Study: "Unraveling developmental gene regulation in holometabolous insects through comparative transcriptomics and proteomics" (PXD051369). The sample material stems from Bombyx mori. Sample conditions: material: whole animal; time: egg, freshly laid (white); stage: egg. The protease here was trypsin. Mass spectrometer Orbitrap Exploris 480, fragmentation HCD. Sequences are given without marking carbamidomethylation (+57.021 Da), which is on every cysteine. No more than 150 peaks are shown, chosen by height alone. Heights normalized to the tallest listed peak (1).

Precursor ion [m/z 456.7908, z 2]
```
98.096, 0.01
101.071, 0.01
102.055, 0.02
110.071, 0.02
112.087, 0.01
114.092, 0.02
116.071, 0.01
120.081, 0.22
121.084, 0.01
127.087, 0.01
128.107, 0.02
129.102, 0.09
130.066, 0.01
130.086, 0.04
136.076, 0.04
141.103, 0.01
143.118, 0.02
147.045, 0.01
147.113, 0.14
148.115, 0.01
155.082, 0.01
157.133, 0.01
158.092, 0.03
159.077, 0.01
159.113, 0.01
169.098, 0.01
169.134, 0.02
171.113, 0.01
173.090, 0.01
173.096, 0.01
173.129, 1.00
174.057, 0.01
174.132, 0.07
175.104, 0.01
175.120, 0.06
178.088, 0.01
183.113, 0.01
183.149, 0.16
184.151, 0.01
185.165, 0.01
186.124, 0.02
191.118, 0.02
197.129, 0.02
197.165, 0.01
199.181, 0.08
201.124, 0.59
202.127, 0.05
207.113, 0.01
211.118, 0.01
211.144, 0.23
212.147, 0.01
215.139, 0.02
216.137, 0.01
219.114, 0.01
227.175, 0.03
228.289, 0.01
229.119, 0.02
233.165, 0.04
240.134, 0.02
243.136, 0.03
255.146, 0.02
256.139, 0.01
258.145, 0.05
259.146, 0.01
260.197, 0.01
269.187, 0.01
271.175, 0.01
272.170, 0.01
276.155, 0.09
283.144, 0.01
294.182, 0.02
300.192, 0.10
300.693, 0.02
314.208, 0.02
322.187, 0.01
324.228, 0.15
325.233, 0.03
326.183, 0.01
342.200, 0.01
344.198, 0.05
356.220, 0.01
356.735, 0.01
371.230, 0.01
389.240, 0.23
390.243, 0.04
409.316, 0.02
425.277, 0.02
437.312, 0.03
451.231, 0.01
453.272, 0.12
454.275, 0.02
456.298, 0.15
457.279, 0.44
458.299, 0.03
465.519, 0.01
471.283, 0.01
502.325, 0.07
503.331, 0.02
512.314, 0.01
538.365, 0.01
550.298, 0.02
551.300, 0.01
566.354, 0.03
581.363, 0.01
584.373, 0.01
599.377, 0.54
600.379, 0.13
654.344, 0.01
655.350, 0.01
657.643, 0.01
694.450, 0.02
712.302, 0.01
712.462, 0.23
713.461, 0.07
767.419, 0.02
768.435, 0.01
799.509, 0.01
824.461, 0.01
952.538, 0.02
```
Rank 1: SLLPILEK
Probability correct: 99%
Competing matches: none
Mods: none | Molecular formula: C43H77N9O12 | Precursor error: -2.3 ppm | Explained intensity: 71% | Bonds covered: 6 of 7 | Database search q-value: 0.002 | Protein match: N-sulfoglucosamine sulfohydrolase (A0A8R2AMQ8) | Species: Bombyx mori
Ions assigned:
ion	m/z
imm. E	102.055
y1-H2O	129.102
y1-NH3	130.086
y1	147.113
y1 M+1	148.115
a2	173.129
a2 M+1	174.132
b2-H2O	183.113
int(LP-CO)	183.149
int(LP-CO) M+1	184.151
int(LL-CO)	199.181
b2	201.124
b2 M+1	202.127
int(LP)	211.144
int(LP) M+1	212.147
int(LE-CO)	215.139
int(LL)	227.175
int(LE)	243.136
y2-H2O	258.145
y2-H2O M+1	259.146
y2	276.155
y5 2+	300.192
y5 2+ M+1	300.693
b3	314.208
int(LLP)	324.228
int(LLP) M+1	325.233
int(ILE)	356.220
y6 2+	356.735
y3-H2O	371.230
y3	389.240
y3 M+1	390.243
int(LLPI)	437.312
int(PILE)	453.272
int(PILE) M+1	454.275
y4	502.325
y4 M+1	503.331
y5-H2O	581.363
y5	599.377
y5 M+1	600.379
y6-H2O	694.450
y6	712.462
y6 M+1	713.461